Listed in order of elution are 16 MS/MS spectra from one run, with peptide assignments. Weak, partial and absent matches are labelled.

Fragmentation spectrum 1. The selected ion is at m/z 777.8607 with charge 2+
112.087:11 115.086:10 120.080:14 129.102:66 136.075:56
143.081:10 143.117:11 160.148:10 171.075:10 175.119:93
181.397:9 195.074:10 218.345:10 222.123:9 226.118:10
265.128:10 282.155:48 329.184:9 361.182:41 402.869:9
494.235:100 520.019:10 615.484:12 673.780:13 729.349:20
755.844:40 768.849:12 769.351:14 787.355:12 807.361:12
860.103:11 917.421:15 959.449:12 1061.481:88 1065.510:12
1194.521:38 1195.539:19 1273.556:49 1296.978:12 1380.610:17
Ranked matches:
- [Formyl]-PRPDGSSTPAAEGER (85%)
- another sequence or form (15%)
Taxon: Phaeodactylum tricornutum
Neutral mass: 1553.707 Da
Stretches of unproven order: P1-R2, P3-D4, G5-S6, S7-T8, P9-A11, G13-E14
Identified fragments:
y1	175.119
y3	361.182
y7	729.349
y9	917.421
y11	1061.481
y13	1273.556
b2	282.155
b4	494.235
b11	1065.510
b12	1194.521
b14	1380.610
b2-NH3	265.128
parent-H2O²⁺	768.849
parent-NH3²⁺	769.351
internal AA-CO	115.086
internal AA	143.081
imm R-NH3	112.087

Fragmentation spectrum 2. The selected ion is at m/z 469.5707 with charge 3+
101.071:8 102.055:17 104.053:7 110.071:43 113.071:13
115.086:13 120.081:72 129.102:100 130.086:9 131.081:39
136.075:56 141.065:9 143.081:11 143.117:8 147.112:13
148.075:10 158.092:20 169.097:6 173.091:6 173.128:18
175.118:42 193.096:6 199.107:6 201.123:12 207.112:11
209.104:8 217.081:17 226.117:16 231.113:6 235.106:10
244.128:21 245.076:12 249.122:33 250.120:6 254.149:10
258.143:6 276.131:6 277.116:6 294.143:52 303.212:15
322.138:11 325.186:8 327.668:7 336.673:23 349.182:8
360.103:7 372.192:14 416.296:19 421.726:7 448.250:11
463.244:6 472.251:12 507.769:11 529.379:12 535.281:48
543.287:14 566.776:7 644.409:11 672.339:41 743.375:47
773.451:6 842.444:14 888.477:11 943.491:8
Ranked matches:
- [Carbamidomethyl]-TYAATVAHSVSSR (60%)
- another sequence or form (40%)
Neutral mass: 1405.690 Da
Identified fragments:
y1	175.118
y3	349.182
y4	448.250
y5	535.281
y6	672.339
y6²⁺	336.673
y7	743.375
y7²⁺	372.192
y8	842.444
y8²⁺	421.726
y9	943.491
y9²⁺	472.251
y10²⁺	507.769
y11²⁺	543.287
b2	322.138
y1-NH3	158.092
y6-H2O²⁺	327.668
y9-H2O²⁺	463.244
a1	131.081
a2	294.143
internal AA-CO	115.086
internal AA	143.081
internal AT	173.091
internal TV-CO	173.128
internal TV	201.123
internal YA-CO	207.112
internal AH	209.104
internal AAT-H2O	226.117
internal YA	235.106
internal AAT	244.128
imm H	110.071
imm Y	136.075

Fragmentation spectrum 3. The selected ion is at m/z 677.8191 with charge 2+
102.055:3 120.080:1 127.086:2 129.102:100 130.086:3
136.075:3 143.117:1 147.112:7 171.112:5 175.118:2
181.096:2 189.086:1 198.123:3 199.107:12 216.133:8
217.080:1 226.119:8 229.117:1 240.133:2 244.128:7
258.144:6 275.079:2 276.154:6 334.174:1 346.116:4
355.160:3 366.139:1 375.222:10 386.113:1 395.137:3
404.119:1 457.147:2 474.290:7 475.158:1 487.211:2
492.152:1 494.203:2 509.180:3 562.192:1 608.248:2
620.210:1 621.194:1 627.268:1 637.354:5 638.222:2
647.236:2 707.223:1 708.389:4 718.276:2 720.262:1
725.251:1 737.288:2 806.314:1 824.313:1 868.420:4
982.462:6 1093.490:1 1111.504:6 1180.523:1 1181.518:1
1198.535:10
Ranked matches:
- [Carbamidomethyl]-VSENC[Carbamidomethyl]AYVVEK (85%)
- another sequence or form (15%)
Taxon: Phaeodactylum tricornutum
Neutral mass: 1353.624 Da
Stretches of unproven order: none
Identified fragments:
y1	147.112
y2	276.154
y3	375.222
y4	474.290
y5	637.354
y6	708.389
y7	868.420
y8	982.462
y9	1111.504
y10	1198.535
b2	244.128
b4	487.211
b5	647.236
b6	718.276
y1-NH3	130.086
y2-H2O	258.144
y9-H2O	1093.490
y10-H2O	1180.523
y10-NH3	1181.518
b2-H2O	226.119
b3-H2O	355.160
a1	129.102
a2	216.133
internal SE-CO	189.086
internal SE	217.080
internal VE	229.117
internal NC[Carbamidomethyl]	275.079
internal AYV	334.174
internal NC[Carbamidomethyl]A	346.116
internal ENC[Carbamidomethyl]-H2O	386.113
internal C[Carbamidomethyl]AY	395.137
internal ENC[Carbamidomethyl]	404.119
internal ENC[Carbamidomethyl]A	475.158
internal C[Carbamidomethyl]AYV	494.203
internal NC[Carbamidomethyl]AY	509.180
imm E	102.055
imm Y	136.075

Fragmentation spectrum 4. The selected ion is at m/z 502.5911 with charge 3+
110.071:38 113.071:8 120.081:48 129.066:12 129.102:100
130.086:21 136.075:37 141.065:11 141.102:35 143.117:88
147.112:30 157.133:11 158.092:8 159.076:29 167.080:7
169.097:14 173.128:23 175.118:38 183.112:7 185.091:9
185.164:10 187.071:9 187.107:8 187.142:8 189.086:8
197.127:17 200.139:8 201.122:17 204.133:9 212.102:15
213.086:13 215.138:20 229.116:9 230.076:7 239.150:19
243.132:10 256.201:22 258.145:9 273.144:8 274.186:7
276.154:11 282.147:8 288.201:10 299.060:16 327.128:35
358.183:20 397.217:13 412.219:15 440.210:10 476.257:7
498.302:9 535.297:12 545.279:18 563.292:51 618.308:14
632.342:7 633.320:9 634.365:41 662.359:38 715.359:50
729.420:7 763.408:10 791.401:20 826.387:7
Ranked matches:
- [Carbamidomethyl]-VRYSVEPDNIEK (50%)
- another sequence or form (50%)
Neutral mass: 1504.751 Da
Identified fragments:
y1	147.112
y2	276.154
y5	618.308
y6	715.359
y6²⁺	358.183
b3	476.257
b4	563.292
b4²⁺	282.147
b5	662.359
b6	791.401
y1-NH3	130.086
y2-H2O	258.145
y7-H2O	826.387
b4-H2O	545.279
b4-H2O²⁺	273.144
a1	129.102
a4	535.297
a5	634.365
a6	763.408
internal PDN	327.128
internal PDNI	440.210
imm Y	136.075

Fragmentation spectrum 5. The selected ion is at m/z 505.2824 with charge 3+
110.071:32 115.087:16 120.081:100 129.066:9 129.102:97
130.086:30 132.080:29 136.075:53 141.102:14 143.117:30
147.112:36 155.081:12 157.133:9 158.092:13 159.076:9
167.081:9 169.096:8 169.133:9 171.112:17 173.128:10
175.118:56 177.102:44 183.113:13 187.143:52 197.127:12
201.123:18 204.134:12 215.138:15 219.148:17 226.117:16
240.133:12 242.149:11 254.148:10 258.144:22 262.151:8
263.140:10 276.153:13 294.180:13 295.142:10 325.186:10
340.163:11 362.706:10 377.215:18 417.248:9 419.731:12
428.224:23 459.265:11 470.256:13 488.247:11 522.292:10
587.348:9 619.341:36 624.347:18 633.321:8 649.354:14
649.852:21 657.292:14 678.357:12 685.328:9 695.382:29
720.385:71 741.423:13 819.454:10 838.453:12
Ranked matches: no peptide assigned
Neutral mass: 1512.825 Da

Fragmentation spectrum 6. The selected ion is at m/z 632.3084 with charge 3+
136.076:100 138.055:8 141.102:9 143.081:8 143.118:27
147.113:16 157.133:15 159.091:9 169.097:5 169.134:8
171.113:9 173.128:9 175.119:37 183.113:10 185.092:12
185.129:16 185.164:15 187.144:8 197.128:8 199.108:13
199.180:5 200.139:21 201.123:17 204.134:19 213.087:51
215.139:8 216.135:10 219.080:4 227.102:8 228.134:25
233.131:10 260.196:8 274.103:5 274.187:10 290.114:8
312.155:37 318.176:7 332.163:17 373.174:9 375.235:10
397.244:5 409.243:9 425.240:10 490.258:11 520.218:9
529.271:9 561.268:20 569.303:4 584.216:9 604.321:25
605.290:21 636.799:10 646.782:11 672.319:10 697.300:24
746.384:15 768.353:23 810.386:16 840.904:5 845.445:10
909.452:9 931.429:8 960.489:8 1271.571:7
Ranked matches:
- SKPPTLPENYYDDTVR (99%)
Taxon: Phaeodactylum tricornutum
Neutral mass: 1893.903 Da
Stretches of unproven order: S1-K2, P3-Y10
Identified fragments:
y1	175.119
y2	274.187
y3	375.235
y4	490.258
y5	605.290
y6	768.353
b2	216.135
b2-NH3	199.108
internal PPTL	409.243
imm Y	136.076

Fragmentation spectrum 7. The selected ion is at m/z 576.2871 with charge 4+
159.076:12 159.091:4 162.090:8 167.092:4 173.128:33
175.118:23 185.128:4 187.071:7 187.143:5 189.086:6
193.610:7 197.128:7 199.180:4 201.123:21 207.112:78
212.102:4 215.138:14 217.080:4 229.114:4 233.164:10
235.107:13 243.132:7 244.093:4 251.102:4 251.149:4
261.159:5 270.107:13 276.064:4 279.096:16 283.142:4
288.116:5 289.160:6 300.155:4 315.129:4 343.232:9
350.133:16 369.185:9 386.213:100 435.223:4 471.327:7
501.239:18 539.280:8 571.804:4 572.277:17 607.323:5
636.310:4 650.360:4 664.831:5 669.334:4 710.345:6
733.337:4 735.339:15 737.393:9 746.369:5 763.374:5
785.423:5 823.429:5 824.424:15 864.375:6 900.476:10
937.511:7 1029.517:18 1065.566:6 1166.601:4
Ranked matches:
- GTEITLHLKEDSLEYADPNR picked at isotope +1 (90%)
Taxon: Phaeodactylum tricornutum
Neutral mass: 2301.119 Da (M+1 peak)
Stretches of unproven order: G1-T2, I4-L13
Identified fragments:
y1	175.118
y2	289.160
y3	386.213
y3²⁺	193.610
y4	501.239
y5	572.277
y6	735.339
y7	864.375
b2	159.076
b3	288.116
y3-NH3	369.185
b3-H2O	270.107
internal YAD	350.133

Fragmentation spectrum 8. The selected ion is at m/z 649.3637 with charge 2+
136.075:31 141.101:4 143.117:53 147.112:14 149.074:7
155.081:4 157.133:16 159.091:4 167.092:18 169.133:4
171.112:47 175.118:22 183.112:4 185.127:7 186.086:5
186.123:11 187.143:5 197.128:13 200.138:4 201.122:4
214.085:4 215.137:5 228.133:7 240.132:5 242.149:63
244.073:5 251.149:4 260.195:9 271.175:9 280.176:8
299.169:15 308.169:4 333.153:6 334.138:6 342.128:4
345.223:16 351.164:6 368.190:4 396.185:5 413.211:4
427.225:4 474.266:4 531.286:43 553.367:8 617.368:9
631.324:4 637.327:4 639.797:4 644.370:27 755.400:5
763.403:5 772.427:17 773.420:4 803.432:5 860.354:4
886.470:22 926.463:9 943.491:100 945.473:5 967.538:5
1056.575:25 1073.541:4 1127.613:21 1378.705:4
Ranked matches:
- [Carbamidomethyl]-IALGNQLGEGIR (85%)
- another sequence or form (15%)
Taxon: Phaeodactylum tricornutum
Neutral mass: 1296.713 Da
Stretches of unproven order: G10-I11
Identified fragments:
y1	175.118
y3	345.223
y4	474.266
y5	531.286
y6	644.370
y7	772.427
y8	886.470
y9	943.491
y10	1056.575
y11	1127.613
b1	171.112
b2	242.149
y2-NH3	271.175
y7-NH3	755.400
y9-NH3	926.463
b6-NH3	637.327
a1	143.117
internal AL-CO	157.133
internal AL	185.127
internal QLG	299.169
internal LGNQ	413.211

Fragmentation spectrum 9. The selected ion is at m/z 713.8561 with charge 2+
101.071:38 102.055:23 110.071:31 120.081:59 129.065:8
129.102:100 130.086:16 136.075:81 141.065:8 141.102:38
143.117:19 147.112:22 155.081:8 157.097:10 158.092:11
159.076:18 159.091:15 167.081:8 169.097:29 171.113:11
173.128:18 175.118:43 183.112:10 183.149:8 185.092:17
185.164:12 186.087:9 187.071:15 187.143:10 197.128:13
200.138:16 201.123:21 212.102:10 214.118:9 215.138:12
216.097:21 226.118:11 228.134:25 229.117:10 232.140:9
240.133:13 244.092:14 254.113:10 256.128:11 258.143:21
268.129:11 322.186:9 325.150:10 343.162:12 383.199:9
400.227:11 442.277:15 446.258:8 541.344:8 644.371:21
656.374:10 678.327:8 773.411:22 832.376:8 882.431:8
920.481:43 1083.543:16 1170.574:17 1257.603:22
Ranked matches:
- APSSYFETTPLGR picked at isotope +1 (99%)
Taxon: Phaeodactylum tricornutum
Neutral mass: 1425.698 Da (M+1 peak)
Stretches of unproven order: A1-P2, P10-L11
Identified fragments:
y1	175.118
y2	232.140
y4	442.277
y6	644.371
y7	773.411
y8	920.481
y9	1083.543
y10	1170.574
y11	1257.603
b2	169.097
b3	256.128
b4	343.162
y1-NH3	158.092
b4-H2O	325.150
a2	141.102
a3	228.134
internal LG-CO	143.117
internal PS-CO	157.097
internal PS-H2O	167.081
internal LG	171.113
internal PS	185.092
imm E	102.055
imm F	120.081
imm Y	136.075

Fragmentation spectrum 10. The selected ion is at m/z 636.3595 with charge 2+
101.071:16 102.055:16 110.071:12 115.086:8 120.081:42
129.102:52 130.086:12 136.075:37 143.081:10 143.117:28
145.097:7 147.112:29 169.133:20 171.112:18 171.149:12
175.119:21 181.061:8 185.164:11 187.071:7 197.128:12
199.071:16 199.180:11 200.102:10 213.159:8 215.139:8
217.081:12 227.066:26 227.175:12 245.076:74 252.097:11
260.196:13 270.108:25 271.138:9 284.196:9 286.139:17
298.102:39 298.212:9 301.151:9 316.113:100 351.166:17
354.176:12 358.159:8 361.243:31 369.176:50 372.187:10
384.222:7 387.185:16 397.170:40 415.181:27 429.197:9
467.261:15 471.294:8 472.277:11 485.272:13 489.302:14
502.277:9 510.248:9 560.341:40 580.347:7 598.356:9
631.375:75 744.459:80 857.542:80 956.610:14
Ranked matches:
- EDAVLLAAQTLK (90%)
Taxon: Phaeodactylum tricornutum
Neutral mass: 1270.704 Da
Stretches of unproven order: E1-D2
Identified fragments:
y1	147.112
y2	260.196
y3	361.243
y4	489.302
y5	560.341
y6	631.375
y7	744.459
y8	857.542
y9	956.610
b2	245.076
b3	316.113
b4	415.181
y1-H2O	129.102
y1-NH3	130.086
y4-H2O	471.294
y4-NH3	472.277
b2-H2O	227.066
b3-H2O	298.102
b4-H2O	397.170
a1	102.055
a2	217.081
a4	387.185
internal AA-CO	115.086
internal AA	143.081
internal AV-CO	143.117
internal AV	171.112
internal VL-CO	185.164
internal DA	187.071
internal TL-H2O	197.128
internal LL-CO	199.180
internal AQ	200.102
internal VL	213.159
internal TL	215.139
internal LL	227.175
internal AAQ	271.138
internal AVL	284.196
internal DAV	286.139
internal LLA	298.212
internal AQT	301.151
internal AAQT	372.187
internal LAAQ	384.222
imm Q	101.071

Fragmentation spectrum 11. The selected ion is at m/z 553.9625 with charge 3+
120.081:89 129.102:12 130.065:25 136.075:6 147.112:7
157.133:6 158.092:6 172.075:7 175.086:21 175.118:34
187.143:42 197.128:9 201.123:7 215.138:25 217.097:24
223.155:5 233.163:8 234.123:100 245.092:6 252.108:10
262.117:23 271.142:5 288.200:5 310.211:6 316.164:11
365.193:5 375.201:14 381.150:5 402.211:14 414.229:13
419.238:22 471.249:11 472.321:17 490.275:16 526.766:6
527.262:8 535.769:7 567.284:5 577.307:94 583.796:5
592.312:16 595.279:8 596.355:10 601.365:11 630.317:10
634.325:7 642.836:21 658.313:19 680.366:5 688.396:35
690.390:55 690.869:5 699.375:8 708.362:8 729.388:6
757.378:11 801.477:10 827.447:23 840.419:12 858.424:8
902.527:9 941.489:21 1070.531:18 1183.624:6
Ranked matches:
- NFLTLENHISAPFR picked at isotope +1 (99%)
Taxon: Phaeodactylum tricornutum
Neutral mass: 1658.866 Da (M+1 peak)
Stretches of unproven order: N1-F2, P12-F13
Identified fragments:
y1	175.118
y3	419.238
y4	490.275
y5	577.307
y6	690.390
y7	827.447
y7²⁺	414.229
y8	941.489
y8²⁺	471.249
y9	1070.531
y9²⁺	535.769
y10	1183.624
y10²⁺	592.312
y11²⁺	642.836
y12²⁺	699.375
b2	262.117
b3	375.201
y1-NH3	158.092
y3-NH3	402.211
y9-H2O²⁺	526.766
y9-NH3²⁺	527.262
y10-NH3²⁺	583.796
y11-NH3²⁺	634.325
y12-NH3²⁺	690.869
b2-NH3	245.092
a2	234.123
internal LT-CO	187.143
internal LT-H2O	197.128
internal IS	201.123
internal LT	215.138
internal NH	252.108
internal APF	316.164
internal NHI	365.193
internal ENH	381.150
imm F	120.081

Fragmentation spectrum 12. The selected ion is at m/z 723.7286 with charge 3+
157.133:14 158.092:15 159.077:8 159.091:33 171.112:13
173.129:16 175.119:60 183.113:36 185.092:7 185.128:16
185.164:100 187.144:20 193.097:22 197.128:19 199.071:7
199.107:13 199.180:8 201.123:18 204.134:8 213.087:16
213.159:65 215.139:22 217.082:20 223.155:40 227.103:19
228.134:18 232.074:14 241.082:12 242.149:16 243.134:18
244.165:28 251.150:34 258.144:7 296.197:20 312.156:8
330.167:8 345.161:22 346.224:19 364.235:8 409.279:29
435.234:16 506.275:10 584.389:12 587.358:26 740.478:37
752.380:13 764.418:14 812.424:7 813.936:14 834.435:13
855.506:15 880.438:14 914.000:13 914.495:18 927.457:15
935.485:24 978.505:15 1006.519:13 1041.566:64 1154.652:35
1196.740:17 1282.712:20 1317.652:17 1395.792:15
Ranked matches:
- VLESLC[Carbamidomethyl]ALQIGEDGVARPIK picked at isotope +1 (99%)
Taxon: Phaeodactylum tricornutum
Neutral mass: 2168.164 Da (M+1 peak)
Stretches of unproven order: V1-L2, S4-L5, C6-A7, G11-E12, G14-V15, A16-K20
Identified fragments:
y5	584.389
y7	740.478
y8	855.506
y10	1041.566
y11	1154.652
y12	1282.712
y13	1395.792
y15²⁺	813.936
y17²⁺	914.000
y18²⁺	978.505
b2	213.159
a2	185.164
internal GVA	228.134
internal LES-H2O	312.156
internal LES	330.167
internal LC[Carbamidomethyl]A	345.161
y17²⁺ M+1	914.495

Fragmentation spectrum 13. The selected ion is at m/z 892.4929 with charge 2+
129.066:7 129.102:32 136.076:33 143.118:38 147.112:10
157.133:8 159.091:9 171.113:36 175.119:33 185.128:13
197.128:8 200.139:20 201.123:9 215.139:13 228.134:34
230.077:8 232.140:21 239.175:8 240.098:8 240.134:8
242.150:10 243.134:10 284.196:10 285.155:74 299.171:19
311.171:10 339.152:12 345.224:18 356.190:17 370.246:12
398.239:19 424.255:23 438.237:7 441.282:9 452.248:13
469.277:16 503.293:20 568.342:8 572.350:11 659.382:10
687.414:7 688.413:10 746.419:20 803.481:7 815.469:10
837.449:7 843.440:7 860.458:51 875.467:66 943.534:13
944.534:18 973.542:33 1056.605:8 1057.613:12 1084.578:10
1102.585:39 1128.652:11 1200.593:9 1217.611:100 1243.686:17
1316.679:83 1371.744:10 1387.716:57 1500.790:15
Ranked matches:
- VAIEQDALQQALSLQR picked at isotope +1 (90%)
Taxon: Phaeodactylum tricornutum
Neutral mass: 1782.971 Da (M+1 peak)
Stretches of unproven order: V1-A2, E4-A7, A11-L12, S13-Q15
Identified fragments:
y1	175.119
y4	503.293
y6	687.414
y7	815.469
y8	943.534
y9	1056.605
b2	171.113
b3	284.196
a2	143.118
y6 M+1	688.413
y8 M+1	944.534
y9 M+1	1057.613

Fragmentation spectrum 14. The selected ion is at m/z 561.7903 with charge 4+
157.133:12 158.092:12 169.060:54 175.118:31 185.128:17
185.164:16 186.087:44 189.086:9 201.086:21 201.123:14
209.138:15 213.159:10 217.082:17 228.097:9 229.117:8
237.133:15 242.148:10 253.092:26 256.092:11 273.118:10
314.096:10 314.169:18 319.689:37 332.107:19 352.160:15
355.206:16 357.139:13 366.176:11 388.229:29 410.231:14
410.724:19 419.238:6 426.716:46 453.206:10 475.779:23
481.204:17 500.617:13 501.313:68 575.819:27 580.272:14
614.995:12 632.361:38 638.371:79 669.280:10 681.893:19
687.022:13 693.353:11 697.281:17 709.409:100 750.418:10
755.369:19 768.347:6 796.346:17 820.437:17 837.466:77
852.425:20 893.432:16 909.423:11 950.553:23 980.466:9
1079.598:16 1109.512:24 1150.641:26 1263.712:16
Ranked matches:
- ANSEN[Deamidated]LDHVIAEIQAHLNVR (90%)
Taxon: Phaeodactylum tricornutum
Neutral mass: 2243.132 Da
Stretches of unproven order: A1-N2, N5-D7, N18-V19
Identified fragments:
y1	175.118
y3	388.229
y4	501.313
y5	638.371
y5²⁺	319.689
y6	709.409
y6²⁺	355.206
y7	837.466
y7²⁺	419.238
y8	950.553
y8²⁺	475.779
y9	1079.598
y10	1150.641
y10²⁺	575.819
y11	1263.712
y11²⁺	632.361
y12²⁺	681.893
y13²⁺	750.418
y13³⁺	500.617
y16³⁺	614.995
y18³⁺	687.022
b2	186.087
b3	273.118
y7-NH3	820.437
y7-NH3²⁺	410.724
b2-NH3	169.060
b3-NH3	256.092
a2	158.092
internal IA-CO	157.133
internal IA	185.128
internal VI-CO	185.164
internal SE-CO	189.086
internal AE	201.086
internal N[Deamidated]L-CO	201.123
internal HV-CO	209.138
internal VI	213.159
internal SE	217.082
internal N[Deamidated]L	229.117
internal HV	237.133
internal IQ	242.148
internal DH	253.092
internal SEN[Deamidated]-H2O	314.096
internal IAE	314.169
internal SEN[Deamidated]	332.107
internal DHV	352.160
internal LDH	366.176
internal N[Deamidated]LDH	481.204

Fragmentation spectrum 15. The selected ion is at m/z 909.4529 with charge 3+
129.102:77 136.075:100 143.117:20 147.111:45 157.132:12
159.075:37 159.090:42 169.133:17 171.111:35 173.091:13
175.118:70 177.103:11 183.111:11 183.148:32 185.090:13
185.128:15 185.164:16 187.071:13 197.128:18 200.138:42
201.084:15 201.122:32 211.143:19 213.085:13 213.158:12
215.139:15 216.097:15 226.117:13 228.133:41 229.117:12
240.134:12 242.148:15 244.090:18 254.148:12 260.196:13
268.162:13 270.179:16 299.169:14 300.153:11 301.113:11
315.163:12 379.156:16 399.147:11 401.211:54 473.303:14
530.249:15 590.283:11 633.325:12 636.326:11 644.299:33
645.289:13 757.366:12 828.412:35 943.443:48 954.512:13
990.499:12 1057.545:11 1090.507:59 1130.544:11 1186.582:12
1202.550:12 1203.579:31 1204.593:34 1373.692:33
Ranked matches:
- YTNVLGFSAGNEVGLLFDALNEPER picked at isotope +1 (75%)
- YTNVLGFSAGN[Deamidated]EVGLLFDALNEPER (10%)
The 1 Da shift has two readings: isotope or deamidation.
Taxon: Phaeodactylum tricornutum
Neutral mass: 2725.337 Da (M+1 peak)
Identified fragments (first sequence):
y1	175.118
y3	401.211
y4	530.249
y5	644.299
y6	757.366
y7	828.412
y8	943.443
y9	1090.507
y10	1203.579
y12	1373.692
b3	379.156
y10-NH3	1186.582
internal SAG	216.097
internal VLG	270.179
internal ALN	299.169
internal DAL	300.153
internal GNE	301.113
internal TNV	315.163
imm Y	136.075
y10 M+1	1204.593

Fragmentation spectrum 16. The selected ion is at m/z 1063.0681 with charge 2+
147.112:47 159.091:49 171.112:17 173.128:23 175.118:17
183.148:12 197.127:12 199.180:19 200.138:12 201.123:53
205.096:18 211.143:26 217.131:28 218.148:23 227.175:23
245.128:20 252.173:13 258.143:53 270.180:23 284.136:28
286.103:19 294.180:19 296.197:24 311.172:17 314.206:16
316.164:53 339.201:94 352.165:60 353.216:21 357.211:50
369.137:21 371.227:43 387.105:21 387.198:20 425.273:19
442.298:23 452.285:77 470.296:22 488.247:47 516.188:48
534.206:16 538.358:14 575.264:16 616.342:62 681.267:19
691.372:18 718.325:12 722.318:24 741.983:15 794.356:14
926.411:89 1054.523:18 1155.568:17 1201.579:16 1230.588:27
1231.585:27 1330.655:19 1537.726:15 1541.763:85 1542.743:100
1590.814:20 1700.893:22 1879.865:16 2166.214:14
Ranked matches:
- LLSLGVPFAATKPWYQFW picked at isotope +1 (90%)
Taxon: Phaeodactylum tricornutum
Neutral mass: 2124.122 Da (M+1 peak)
Stretches of unproven order: L4-V6, P7-A10, P13-Q16
Identified fragments:
y1	205.096
y2	352.165
y6	926.411
y7	1054.523
y8	1155.568
y12	1541.763
b2	227.175
b3	314.206
b3-H2O	296.197
a2	199.180
internal SLG	258.143
internal LGV	270.180
internal PFA	316.164
internal SLGV	357.211
internal LSLG	371.227
internal PFAAT	488.247
internal PWYQ	575.264
internal PFAATK	616.342
imm W	159.091

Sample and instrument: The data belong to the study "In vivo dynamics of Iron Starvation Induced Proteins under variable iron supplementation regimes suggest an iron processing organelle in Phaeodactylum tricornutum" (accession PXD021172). Organism of origin: Phaeodactylum tricornutum. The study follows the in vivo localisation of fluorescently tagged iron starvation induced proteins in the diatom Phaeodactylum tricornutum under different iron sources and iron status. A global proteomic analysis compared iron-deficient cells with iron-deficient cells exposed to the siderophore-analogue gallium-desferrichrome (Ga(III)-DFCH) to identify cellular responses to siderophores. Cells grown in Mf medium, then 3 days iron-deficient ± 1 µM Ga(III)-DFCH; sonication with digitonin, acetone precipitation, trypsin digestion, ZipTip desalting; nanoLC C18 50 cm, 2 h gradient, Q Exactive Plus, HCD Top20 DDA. Sample conditions: material: cells. Proteins were cut into peptides with trypsin. Note that the instrument was Q Exactive Plus.